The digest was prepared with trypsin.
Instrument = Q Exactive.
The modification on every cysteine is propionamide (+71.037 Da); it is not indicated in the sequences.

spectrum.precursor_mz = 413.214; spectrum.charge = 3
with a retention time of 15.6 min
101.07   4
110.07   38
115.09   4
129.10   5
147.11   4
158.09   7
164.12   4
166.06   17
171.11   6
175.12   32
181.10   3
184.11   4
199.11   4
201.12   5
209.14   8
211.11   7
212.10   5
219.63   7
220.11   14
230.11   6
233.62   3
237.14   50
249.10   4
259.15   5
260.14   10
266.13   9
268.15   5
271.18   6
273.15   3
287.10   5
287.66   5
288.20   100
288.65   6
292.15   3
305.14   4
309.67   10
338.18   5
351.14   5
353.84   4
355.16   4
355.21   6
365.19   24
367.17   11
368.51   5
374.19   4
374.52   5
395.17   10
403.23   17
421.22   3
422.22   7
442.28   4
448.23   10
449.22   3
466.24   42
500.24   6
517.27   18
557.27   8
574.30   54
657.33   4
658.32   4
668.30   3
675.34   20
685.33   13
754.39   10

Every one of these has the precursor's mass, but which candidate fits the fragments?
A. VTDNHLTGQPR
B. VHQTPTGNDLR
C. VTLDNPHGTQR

Answer: B
b and y ion matches: 2 for A, 10 for B and 2 for C.

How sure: near certain
Annotation: 288.20 is y(2), 574.30 is y(5), 237.14 is b(2), 466.24 is b(4), 110.07 is imm. H, 175.12 is y(1), 365.19 is b(3), 675.34 is y(6), 517.27 is y(4), 403.23 is y(3), 367.17 is int. HQT, 448.23 is b(4)-18, 754.39 is y(7)-18, 266.13 is int. HQ, 209.14 is a(2), 557.27 is y(5)-17, 158.09 is y(1)-17, 171.11 is int. TP-28, 271.18 is y(2)-17, 230.11 is int. QT, 500.24 is y(4)-17, 212.10 is int. QT-18, 287.10 is int. GND, 658.32 is y(6)-17, 657.33 is y(6)-18, 101.07 is imm. Q, 199.11 is int. TP, 233.62 is b(4)^2, 273.15 is b(5)-18^2, 181.10 is int. TP-18